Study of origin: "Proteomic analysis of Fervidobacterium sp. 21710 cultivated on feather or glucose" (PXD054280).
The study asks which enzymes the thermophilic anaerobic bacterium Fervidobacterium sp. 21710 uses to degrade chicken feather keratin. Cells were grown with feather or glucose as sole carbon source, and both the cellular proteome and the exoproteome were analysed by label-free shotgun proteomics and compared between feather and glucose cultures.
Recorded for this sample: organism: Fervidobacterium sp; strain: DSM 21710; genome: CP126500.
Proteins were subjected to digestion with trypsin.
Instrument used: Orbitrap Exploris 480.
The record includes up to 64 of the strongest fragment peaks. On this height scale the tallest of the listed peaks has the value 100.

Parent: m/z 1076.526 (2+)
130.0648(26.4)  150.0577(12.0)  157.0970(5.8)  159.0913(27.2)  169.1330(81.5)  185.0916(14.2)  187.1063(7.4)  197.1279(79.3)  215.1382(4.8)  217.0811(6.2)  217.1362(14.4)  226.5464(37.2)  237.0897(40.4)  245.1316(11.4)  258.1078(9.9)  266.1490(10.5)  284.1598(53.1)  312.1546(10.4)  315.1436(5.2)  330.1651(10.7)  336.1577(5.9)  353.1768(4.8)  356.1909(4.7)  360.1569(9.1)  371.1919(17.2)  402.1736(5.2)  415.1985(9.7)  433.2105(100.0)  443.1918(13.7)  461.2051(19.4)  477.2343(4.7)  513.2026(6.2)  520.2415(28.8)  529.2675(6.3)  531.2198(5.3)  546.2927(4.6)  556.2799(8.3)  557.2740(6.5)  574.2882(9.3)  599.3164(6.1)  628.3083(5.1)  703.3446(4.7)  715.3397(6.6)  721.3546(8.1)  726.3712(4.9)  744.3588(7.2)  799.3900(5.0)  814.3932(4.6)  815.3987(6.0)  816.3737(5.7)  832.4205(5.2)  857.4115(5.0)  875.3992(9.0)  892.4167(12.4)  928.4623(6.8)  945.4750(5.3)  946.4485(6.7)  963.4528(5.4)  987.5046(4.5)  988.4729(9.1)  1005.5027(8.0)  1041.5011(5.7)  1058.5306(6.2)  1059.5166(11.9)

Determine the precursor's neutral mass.
2151.037 Da, i.e. (m/z − 1.00728) × 2.

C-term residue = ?
M, methionine.

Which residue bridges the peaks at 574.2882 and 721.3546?
Observed 147.0664, residue mass 147.0684, matched to phenylalanine (F).

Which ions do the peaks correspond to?
433.2105 = y4, 169.1330 = PV-CO internal, 197.1279 = PV internal, 284.1598 = SPV internal, 237.0897 = y2, 520.2415 = y5, 159.0913 = imm W, 461.2051 = b4, 371.1919 = IEQ internal, 217.1362 = a2, 185.0916 = SP internal, 443.1918 = b4-H2O, 892.4167 = b8, 150.0577 = y1, 1059.5166 = b10-NH3, 245.1316 = b2, 330.1651 = IDT internal, 266.1490 = SPV-H2O internal, 312.1546 = IDT-H2O internal, 258.1078 = EQ internal, 415.1985 = y4-H2O, 574.2882 = b5, 988.4729 = b9-NH3, 360.1569 = b3, 875.3992 = b8-NH3, 556.2799 = b5-H2O, 721.3546 = b6, 1005.5027 = b9, 187.1063 = VS internal, 1058.5306 = b10-H2O, 217.0811 = DT internal, 336.1577 = y3, 157.0970 = SP-CO internal, 816.3737 = y7-H2O, 531.2198 = EQWS internal, 315.1436 = QW internal, 402.1736 = QWS internal, 215.1382 = TL internal, 703.3446 = b6-H2O, 356.1909 = NGLA internal, 477.2343 = DTLF internal, 546.2927 = a5

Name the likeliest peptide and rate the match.
MIDTLFNGLAIEQWSPVSM
Confidence: firm